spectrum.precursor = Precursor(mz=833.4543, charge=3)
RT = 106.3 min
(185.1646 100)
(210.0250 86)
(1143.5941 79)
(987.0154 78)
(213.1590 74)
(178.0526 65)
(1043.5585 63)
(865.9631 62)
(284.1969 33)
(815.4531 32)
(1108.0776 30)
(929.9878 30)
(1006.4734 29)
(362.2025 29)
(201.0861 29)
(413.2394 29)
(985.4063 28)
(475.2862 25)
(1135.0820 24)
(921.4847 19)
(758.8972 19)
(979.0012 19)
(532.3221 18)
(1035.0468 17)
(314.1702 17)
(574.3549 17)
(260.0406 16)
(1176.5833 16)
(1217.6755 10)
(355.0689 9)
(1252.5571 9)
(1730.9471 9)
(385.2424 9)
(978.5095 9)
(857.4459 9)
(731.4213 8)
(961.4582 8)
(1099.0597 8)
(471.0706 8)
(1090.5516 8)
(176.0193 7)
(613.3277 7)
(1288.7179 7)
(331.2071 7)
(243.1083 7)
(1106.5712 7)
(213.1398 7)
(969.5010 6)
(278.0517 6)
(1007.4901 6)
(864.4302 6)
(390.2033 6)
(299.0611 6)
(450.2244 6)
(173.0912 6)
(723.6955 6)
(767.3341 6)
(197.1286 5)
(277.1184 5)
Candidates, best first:
* LVAELNQTLNNAEEEKKVLSQK - almost certain
Modified residues: none; Molecular formula: C107H184N30O38; Error: +0.9 ppm; Matched intensity: 67%; Backbone bonds with an ion: 13 of 21; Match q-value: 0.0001; Order taken from the database: L1-V2, E13-K17, S20-K22
Annotation:
173.0912 → y3-NH3 2+
185.1646 → a2
201.0861 → internal AE
213.1590 → b2
243.1083 → internal NQ
284.1969 → b3
314.1702 → internal AEL
362.2025 → y3
385.2424 → a4
413.2394 → b4
475.2862 → y4
574.3549 → y5
758.8972 → y13 2+
815.4531 → y14 2+
857.4459 → y15-NH3 2+
865.9631 → y15 2+
921.4847 → y16-NH3 2+
929.9878 → y16 2+
978.5095 → y17-NH3 2+
987.0154 → y17 2+
1035.0468 → y18-NH3 2+
1043.5585 → y18 2+
1099.0597 → y19-H2O 2+
1108.0776 → y19 2+
1135.0820 → y20-NH3 2+
1143.5941 → y20 2+
1217.6755 → y10
1288.7179 → y11
1730.9471 → y15

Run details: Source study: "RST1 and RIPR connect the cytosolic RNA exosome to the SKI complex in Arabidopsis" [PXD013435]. Sample origin: Arabidopsis thaliana. Flower buds lysed in Tris/NaCl/Triton buffer; anti-GFP (or anti-HA control) magnetic microbead IP on MACS columns; on-bead elution, trypsin digestion; nanoLC-MS/MS on EASY-nLC 1000 with Q Exactive Plus. Conditions of this sample: strain: Col-0; material: flower buds. Digestion was done with trypsin.